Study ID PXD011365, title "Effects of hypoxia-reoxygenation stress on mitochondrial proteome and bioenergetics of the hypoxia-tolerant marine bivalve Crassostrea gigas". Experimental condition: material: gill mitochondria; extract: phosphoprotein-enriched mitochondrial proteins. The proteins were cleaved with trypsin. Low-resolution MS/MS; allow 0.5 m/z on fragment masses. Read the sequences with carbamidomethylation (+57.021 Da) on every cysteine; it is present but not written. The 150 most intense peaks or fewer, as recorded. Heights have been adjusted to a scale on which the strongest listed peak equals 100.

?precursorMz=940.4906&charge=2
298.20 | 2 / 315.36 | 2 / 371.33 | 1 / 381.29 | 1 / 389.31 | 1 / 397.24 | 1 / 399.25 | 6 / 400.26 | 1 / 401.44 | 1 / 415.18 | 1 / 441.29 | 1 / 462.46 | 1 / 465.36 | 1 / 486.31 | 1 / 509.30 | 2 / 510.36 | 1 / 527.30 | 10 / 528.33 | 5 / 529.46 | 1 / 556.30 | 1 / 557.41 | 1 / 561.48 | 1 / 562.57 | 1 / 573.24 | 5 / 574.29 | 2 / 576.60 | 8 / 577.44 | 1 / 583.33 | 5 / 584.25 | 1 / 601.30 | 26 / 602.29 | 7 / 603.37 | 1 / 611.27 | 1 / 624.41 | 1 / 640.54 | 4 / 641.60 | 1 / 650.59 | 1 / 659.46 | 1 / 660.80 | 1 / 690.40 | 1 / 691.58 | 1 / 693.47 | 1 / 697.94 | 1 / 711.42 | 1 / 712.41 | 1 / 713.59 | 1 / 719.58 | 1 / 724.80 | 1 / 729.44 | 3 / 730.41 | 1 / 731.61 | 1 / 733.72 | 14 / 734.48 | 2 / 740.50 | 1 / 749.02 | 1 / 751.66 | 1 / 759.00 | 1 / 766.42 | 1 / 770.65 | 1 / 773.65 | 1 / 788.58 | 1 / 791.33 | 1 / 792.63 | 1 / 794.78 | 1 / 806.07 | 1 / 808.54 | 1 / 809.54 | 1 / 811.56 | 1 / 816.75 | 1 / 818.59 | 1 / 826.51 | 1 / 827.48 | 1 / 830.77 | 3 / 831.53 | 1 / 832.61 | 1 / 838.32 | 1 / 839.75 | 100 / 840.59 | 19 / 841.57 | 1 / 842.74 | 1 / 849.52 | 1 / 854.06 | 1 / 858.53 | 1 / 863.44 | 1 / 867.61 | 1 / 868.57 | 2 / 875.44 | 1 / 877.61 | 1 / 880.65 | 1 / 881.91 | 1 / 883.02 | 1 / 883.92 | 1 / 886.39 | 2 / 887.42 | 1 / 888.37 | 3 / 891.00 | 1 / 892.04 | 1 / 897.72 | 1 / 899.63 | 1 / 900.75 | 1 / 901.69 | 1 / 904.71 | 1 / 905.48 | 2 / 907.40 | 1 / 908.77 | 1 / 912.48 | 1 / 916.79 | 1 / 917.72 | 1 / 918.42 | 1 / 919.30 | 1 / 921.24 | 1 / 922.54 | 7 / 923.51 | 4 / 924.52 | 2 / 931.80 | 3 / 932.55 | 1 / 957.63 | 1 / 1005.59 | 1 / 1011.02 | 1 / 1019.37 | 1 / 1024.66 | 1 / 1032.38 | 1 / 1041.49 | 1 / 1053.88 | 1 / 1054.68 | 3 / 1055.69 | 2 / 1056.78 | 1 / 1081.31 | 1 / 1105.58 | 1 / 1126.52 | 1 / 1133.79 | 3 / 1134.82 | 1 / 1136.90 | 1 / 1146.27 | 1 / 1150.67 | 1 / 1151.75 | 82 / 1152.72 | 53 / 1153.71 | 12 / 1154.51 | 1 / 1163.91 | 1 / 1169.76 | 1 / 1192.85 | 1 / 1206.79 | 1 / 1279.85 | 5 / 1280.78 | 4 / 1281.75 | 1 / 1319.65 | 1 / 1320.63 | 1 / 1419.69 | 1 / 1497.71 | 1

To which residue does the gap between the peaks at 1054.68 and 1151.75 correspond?
It works out to 97.07, which fits proline (P) (residue mass 97.05).

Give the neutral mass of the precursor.
With 1.00728 as the proton mass, (m/z − 1.00728) × 2 = 1878.967 Da.

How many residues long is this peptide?
The peptide is 17 residues long.

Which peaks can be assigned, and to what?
{"1054.68": "y_10", "1151.75": "y_11 +P", "576.60": "y_11++", "1279.85": "y_12 +K", "640.54": "y_12++", "733.72": "y_13++ +W", "839.75": "y_15++ +PD", "601.30": "b_5", "729.44": "b_6 +K", "923.51": "b_8 +PP", "1133.79": "y_11-H2O", "583.33": "b_5-H2O", "573.24": "a_5", "931.80": "precursor-H2O++", "584.25": "b_5-H2O isotope", "602.29": "b_5 isotope", "730.41": "b_6 isotope", "924.52": "b_8 isotope", "1055.69": "y_10 isotope", "1134.82": "y_11-H2O isotope", "1152.72": "y_11 isotope", "1280.78": "y_12 isotope"}

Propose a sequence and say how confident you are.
{"SDPDWKPPPEAVVTLTK": "99%"}

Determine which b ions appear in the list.
b5, b6 and b8.

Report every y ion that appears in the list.
y10, y11, y12, y13 and y15.